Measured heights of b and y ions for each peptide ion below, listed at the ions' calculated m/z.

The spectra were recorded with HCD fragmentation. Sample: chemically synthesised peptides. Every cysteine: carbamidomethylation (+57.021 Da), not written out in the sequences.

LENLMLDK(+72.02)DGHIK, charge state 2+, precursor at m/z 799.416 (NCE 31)
147.11 82 y1
243.13 71 b2
260.20 13 y2
357.18 100 b3
385.21 4 y6 2+
397.26 10 y3
442.73 5 y7 2+
454.28 38 y4
470.26 31 b4
499.27 4 y8 2+
564.79 13 y9 2+
569.30 16 y5
601.29 9 b10 2+
601.30 9 b5
621.33 5 y10 2+
678.35 6 y11 2+
714.39 4 b6
769.42 32 y6
829.41 1 b7
884.45 60 y7
997.53 58 y8
1128.57 80 y9
1241.66 15 y10
1355.70 10 y11

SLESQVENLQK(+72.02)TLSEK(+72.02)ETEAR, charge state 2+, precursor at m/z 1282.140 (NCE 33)
175.12 29 y1
201.12 100 b2
246.16 26 y2
330.17 34 b3
417.20 13 b4
476.25 37 y4
545.26 18 b5
605.29 19 y5
644.33 27 b6
805.41 50 y6
934.45 30 y7
1000.49 24 b9
1021.48 100 y8
1134.56 47 y9
1235.61 98 y10
1435.73 70 y11
1563.79 51 y12
1676.87 16 y13
1790.91 24 y14
1919.96 33 y15

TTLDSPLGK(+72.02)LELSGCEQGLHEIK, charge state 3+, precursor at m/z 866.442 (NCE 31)
147.11 22 y1
203.10 100 b2
260.20 20 y2
320.19 1 y5 2+
348.71 1 y6 2+
389.24 16 y3
431.21 21 b4
493.26 4 b9 2+
518.25 9 b5
526.30 42 y4
549.81 1 b10 2+
585.78 14 y10 2+
614.33 9 b11 2+
615.30 5 b6
639.38 8 y5
670.87 1 b12 2+
696.40 25 y6
728.38 2 b7
785.40 2 b8
824.46 8 y7
906.96 1 y15 2+
935.47 5 y16 2+
953.51 8 y8
985.52 5 b9
992.01 3 y17 2+
1040.54 6 y18 2+
1098.60 5 b10
1170.56 8 y10
1198.11 4 y21 2+
1427.76 1 b13
1499.72 1 y13

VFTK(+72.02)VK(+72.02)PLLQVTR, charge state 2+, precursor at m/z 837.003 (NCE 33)
175.12 22 y1
247.14 21 b2
276.17 5 y2
348.19 4 b3
375.24 7 y3
503.29 10 y4
513.82 4 y8 2+
548.31 10 b4
616.38 5 y5
647.38 4 b5
729.46 4 y6
826.51 100 y7
1026.63 72 y8
1125.70 51 y9
1325.82 13 y10
1426.86 14 y11

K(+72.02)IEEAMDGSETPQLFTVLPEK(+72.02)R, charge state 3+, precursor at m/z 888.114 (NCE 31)
175.12 12 y1
301.17 12 y4 2+
314.21 22 b2
357.71 1 y5 2+
375.24 17 y2
443.25 10 b3
457.77 1 y7 2+
504.28 3 y3
572.29 11 b4
581.75 3 b10 2+
601.33 100 y4
632.27 1 b11 2+
643.33 10 b5
680.80 4 b12 2+
700.40 6 y11 2+
714.41 67 y5
774.37 13 b6
801.37 12 b14 2+
813.48 20 y6
887.47 1 y15 2+
889.40 25 b7
914.53 36 y7
925.43 8 b16 2+
946.42 1 b8
974.96 4 b17 2+
1033.45 1 b9
1061.60 43 y8
1110.55 1 y19 2+
1162.49 1 b10
1174.68 22 y9
1263.54 21 b11
1302.74 4 y10
1399.79 9 y11
1488.65 5 b13

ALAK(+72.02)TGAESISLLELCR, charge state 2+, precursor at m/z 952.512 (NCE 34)
175.12 59 y1
185.13 100 b2
256.17 35 b3
456.28 22 b4
557.33 15 b5
614.35 7 b6
685.39 8 b7
814.43 9 b8
824.93 6 y14 2+
901.46 8 b9
1347.69 77 y12

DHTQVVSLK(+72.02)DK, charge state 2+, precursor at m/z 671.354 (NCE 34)
147.11 17 y1
253.09 100 b2
262.14 17 y2
354.14 20 b3
384.19 3 b7 2+
462.26 20 y3
482.20 14 b4
575.34 7 y4
581.27 14 b5
613.84 7 y10 2+
662.37 32 y5
680.34 12 b6
761.44 32 y6
860.51 22 y7
988.57 23 y8
1080.57 3 b9
1089.61 46 y9

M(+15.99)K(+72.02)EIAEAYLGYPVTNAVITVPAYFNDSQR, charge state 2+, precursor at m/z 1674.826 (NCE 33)
175.12 8 y1
348.16 20 b2
390.21 17 y3
477.20 17 b3
590.29 14 b4
619.28 7 y5
661.32 4 b5
766.35 7 y6
790.37 7 b6
861.40 8 b7
1024.47 9 b8
1097.50 100 y9
1137.55 3 b9
1196.57 12 y10
1297.62 24 y11
1410.70 17 y12
1580.81 4 y14
1795.90 3 y16
1992.02 12 y18

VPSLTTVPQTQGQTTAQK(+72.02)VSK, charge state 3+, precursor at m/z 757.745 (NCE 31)
147.11 92 y1
197.13 27 b2
234.14 55 y2
284.16 13 b3
397.24 10 b4
417.24 4 y7 2+
467.76 7 y8 2+
498.29 9 b5
533.33 30 y4
560.30 5 y10 2+
599.34 29 b6
624.33 1 y11 2+
661.39 35 y5
698.41 100 b7
732.43 58 y6
787.41 36 y14 2+
795.46 4 b8
833.47 58 y7
923.52 6 b9
934.52 83 y8
1019.54 4 b19 2+
1062.58 19 y9
1119.60 95 y10
1209.65 3 b12
1247.66 14 y11
1348.71 19 y12

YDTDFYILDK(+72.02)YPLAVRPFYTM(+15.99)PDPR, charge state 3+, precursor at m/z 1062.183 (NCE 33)
175.12 10 y1
272.17 100 y2
279.10 8 b2
316.15 2 y5 2+
380.15 2 b3
495.17 5 b4
570.26 1 y9 2+
642.24 5 b5
805.30 3 b6
838.43 2 y14 2+
918.39 1 b7
919.97 2 y15 2+
1020.02 3 y16 2+
1031.47 1 b8
1077.54 3 y17 2+
1134.08 5 y18 2+
1139.52 1 y9
1190.62 3 y19 2+
1272.15 3 y20 2+
1345.69 1 y21 2+
1399.67 1 b22 2+
1465.73 5 y12

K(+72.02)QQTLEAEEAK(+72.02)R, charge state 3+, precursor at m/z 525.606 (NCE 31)
175.12 100 y1
223.64 1 y3 2+
329.18 28 b2
336.19 5 b5 2+
352.68 1 y5 2+
375.24 26 y2
400.71 5 b6 2+
436.23 8 b7 2+
446.27 63 y3
452.72 2 y7 2+
457.24 7 b3
558.29 43 b4
565.27 2 b9 2+
575.31 82 y4
671.37 22 b5
687.85 14 y11 2+
704.36 53 y5
775.39 29 y6
800.41 18 b6
871.45 11 b7
904.44 25 y7
1000.49 1 b8

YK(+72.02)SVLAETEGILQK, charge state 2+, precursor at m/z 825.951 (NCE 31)
147.11 55 y1
275.17 10 y2
364.19 100 b2
388.26 41 y3
451.22 54 b3
459.25 1 y8 2+
501.34 6 y4
550.29 7 b4
558.36 20 y5
600.85 1 y11 2+
687.40 9 y6
734.41 9 b6
788.45 21 y7
917.49 23 y8
964.50 2 b8
988.53 62 y9
1101.61 31 y10
1200.68 7 y11
1263.65 1 b11
1287.72 66 y12